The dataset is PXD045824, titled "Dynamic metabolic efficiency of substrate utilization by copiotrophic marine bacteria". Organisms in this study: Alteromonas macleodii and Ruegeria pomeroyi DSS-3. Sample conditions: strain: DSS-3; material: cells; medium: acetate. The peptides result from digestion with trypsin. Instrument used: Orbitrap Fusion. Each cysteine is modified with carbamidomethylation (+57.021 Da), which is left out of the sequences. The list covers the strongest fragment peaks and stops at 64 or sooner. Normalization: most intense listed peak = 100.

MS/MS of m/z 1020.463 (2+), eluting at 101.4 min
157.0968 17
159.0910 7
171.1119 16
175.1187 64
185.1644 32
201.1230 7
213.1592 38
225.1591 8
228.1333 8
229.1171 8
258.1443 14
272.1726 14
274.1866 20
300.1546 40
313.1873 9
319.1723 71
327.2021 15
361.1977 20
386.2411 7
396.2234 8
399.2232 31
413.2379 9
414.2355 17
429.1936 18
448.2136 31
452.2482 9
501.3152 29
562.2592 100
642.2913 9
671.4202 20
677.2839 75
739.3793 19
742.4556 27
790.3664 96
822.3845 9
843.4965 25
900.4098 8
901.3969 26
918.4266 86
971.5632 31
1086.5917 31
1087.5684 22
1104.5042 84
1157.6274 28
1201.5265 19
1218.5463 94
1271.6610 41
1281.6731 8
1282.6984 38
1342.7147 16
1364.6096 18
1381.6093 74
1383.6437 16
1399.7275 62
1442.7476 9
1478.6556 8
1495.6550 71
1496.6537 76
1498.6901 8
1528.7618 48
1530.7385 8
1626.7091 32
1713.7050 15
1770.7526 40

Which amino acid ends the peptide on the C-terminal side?
Arginine (R)

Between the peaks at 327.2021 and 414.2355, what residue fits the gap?
A residue mass of 87.0320, that of serine (S), matches the observed gap of 87.0334.

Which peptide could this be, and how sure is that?
GVLGSMNYNWQLDNEGSR (confidence 0.99)

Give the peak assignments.
157.10,b2+
159.09,Imm-W
171.11,internal-LG
175.12,y1+
185.16,internal-VL-CO
201.12,internal-LD-CO
213.16,internal-VL
229.12,internal-LD
258.14,internal-LGS
319.17,y3+
327.20,b4+
386.24,a5+
396.22,b5-H2O+
414.24,b5+
448.21,y4+
562.26,y5+
642.29,b7-NH3+
677.28,y6+
790.37,y7+
822.38,b8+
900.41,y8-H2O+
901.40,y8-NH3+
918.43,y8+
1104.50,y9+
1201.53,y10-NH3+
1218.55,y10+
1381.61,y11+
1495.66,y12+
1496.65,y12+ isotope
1626.71,y13+
1770.75,y15+